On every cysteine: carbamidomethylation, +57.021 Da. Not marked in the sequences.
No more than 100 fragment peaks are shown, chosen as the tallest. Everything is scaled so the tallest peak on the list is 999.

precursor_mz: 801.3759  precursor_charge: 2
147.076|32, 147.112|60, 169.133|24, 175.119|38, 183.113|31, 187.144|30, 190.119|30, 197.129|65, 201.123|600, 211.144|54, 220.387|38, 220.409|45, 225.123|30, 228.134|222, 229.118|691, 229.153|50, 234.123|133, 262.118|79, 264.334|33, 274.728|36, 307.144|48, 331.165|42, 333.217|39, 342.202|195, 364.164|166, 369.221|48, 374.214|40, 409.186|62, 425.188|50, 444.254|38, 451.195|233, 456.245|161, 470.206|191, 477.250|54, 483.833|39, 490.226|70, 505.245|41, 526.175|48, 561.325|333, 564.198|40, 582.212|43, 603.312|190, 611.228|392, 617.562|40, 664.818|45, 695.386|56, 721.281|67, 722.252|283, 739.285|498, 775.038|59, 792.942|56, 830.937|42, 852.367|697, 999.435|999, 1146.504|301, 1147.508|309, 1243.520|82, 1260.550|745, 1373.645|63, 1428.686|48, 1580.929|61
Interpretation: DLINFFIQCSGCK
Assignment confidence: confident
PTMs: only the fixed ones
Elemental formula: C70H108N18O21S2
Intensity explained: 77%
Backbone bonds with an ion: 11 of 12
Species: Homo sapiens
Neutral mass: 1600.737 Da
Stretches of unproven order: D1-L2
Peak labels: y1 147.112, a2 201.123, int IN 228.134, b2 229.118, int NF-28 234.123, int NF 262.118, y2 307.144, b3 342.202, y3 364.164, int NFF 409.186, y4 451.195, b4 456.245, b5 603.312, y5 611.228, y6-18 721.281, y6-17 722.252, y6 739.285, y7 852.367, y8 999.435, y9 1146.504, y9 isotope 1147.508, y10-17 1243.520, y10 1260.550

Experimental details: The analysed material came from Homo sapiens. Conditions of this sample: strain: NB4; material: cells; medium: RPMI-1640; method: label-free nanoLC-MS/MS, Q Exactive, Top10 HCD. For these spectra the fragmentation method was HCD.